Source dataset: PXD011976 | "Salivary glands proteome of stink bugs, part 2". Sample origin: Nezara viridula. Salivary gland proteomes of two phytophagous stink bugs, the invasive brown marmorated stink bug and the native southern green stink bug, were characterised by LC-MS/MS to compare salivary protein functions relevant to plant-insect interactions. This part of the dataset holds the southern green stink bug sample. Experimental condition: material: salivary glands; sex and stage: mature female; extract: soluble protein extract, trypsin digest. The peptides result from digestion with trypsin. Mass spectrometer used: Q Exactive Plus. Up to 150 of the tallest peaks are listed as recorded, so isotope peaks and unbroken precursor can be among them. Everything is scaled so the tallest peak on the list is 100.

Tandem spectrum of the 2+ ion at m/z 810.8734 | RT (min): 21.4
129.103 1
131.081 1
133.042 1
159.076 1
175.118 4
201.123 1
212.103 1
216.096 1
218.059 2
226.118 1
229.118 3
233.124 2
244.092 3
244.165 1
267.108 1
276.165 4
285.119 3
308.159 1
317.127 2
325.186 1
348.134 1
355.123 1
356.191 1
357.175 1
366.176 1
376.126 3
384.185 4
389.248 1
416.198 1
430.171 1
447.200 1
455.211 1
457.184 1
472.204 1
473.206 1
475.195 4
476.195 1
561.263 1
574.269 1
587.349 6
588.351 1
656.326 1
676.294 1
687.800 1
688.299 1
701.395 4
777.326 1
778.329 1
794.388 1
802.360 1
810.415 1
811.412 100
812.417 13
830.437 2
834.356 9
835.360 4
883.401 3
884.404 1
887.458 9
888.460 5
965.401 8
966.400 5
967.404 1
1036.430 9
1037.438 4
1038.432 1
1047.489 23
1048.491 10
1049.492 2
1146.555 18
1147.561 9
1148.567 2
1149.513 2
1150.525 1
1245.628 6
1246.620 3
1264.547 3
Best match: SAGC[Carbamidomethyl]VVC[Carbamidomethyl]GENPTITR
ID confidence: secure, 99%
Not ruled out: -
Modifications: carbamidomethylation on C4 and carbamidomethylation on C7
Elemental formula: C64H109N21O24S2
Monoisotopic mass: 1619.7396 Da
Mass error: -4.5 ppm
Cleavages seen: 12 of 14
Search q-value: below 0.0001
Neutral mass: 1619.732 Da
Ion assignments: 175.118 -> y1; 276.165 -> y2; 389.248 -> y3; 587.349 -> y5; 701.395 -> y6; 830.437 -> y7; 887.458 -> y8; 1047.489 -> y9; 1146.555 -> y10; 1245.628 -> y11; 159.076 -> b2; 216.096 -> b3; 376.126 -> b4; 475.195 -> b5; 574.269 -> b6; 457.184 -> b5-H2O; 131.081 -> a2; 348.134 -> a4; 447.200 -> a5; 802.360 -> prec-NH3^2; 212.103 -> internal-NP; 218.059 -> internal-GC[Carbamidomethyl]; 244.092 -> internal-EN; 317.127 -> internal-GC[Carbamidomethyl]V; 416.198 -> internal-GC[Carbamidomethyl]VV; 133.042 -> immonium C(cam); 476.195 -> b5 M+1; 588.351 -> y5 M+1; 888.460 -> y8 M+1; 1048.491 -> y9 M+1; 1049.492 -> y9 M+2; 1147.561 -> y10 M+1; 1148.567 -> y10 M+2